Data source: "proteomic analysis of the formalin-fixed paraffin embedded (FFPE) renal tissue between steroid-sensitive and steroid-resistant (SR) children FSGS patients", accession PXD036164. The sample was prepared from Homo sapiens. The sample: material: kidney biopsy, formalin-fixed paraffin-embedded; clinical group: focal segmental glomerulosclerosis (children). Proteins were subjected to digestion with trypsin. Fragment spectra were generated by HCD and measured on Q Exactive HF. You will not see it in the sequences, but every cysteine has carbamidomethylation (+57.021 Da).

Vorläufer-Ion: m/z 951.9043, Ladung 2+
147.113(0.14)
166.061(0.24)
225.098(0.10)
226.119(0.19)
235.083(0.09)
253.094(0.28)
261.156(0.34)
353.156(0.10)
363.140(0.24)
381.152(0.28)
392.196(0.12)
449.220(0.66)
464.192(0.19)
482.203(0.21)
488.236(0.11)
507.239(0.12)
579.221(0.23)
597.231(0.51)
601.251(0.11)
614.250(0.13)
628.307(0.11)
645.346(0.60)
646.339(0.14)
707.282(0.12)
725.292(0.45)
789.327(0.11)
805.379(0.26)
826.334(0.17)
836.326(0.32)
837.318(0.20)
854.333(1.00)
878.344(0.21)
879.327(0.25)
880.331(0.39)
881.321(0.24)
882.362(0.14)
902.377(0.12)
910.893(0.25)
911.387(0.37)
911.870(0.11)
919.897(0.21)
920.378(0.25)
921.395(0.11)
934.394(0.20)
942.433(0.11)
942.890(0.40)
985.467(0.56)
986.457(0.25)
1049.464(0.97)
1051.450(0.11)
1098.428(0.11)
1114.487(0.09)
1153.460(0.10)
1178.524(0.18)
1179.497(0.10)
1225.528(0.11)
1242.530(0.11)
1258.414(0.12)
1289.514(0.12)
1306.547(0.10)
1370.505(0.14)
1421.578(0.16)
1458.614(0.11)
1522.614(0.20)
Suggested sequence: [+27.9949]-HSQTDQEPM[+15.9949]CPVGMNK 55% or [+27.9949]-HSQTDQEP[+15.9949]MCPVGMNK 35%
Same sequence; the site is what is uncertain.
Protein: Collagen alpha-2(IV) chain (COL4A2, P08572)
Residues: 1495-1510
Protein's organism: Homo sapiens
Neutral mass: 1901.794 Da
Fragment ions for the first candidate: 147.113 [y(1)] | 166.061 [b(1)] | 225.098 [a(2)] | 235.083 [b(2)-H2O] | 253.094 [b(2)] | 261.156 [y(2)] | 353.156 [a(3)] | 363.140 [b(3)-H2O] | 381.152 [b(3)] | 392.196 [y(3)] | 449.220 [y(4)] | 464.192 [b(4)-H2O] | 482.203 [b(4)] | 579.221 [b(5)-H2O] | 597.231 [b(5)] | 601.251 [int. PM[+15.9949]CPV] | 628.307 [y(6)-NH3] | 645.346 [y(6)] | 707.282 [b(6)-H2O] | 725.292 [b(6)] | 805.379 [y(7)] | 826.334 [a(7)] | 836.326 [b(7)-H2O] | 837.318 [b(7)-NH3] | 854.333 [b(7)] | 919.897 [parent-CH4SO++] | 942.890 [parent-H2O++] | 985.467 [y(9)-CH4SO] | 1049.464 [y(9)] | 1098.428 [b(9)] | 1289.514 [y(11)-NH3] | 1306.547 [y(11)] | 1421.578 [y(12)] | 1522.614 [y(13)]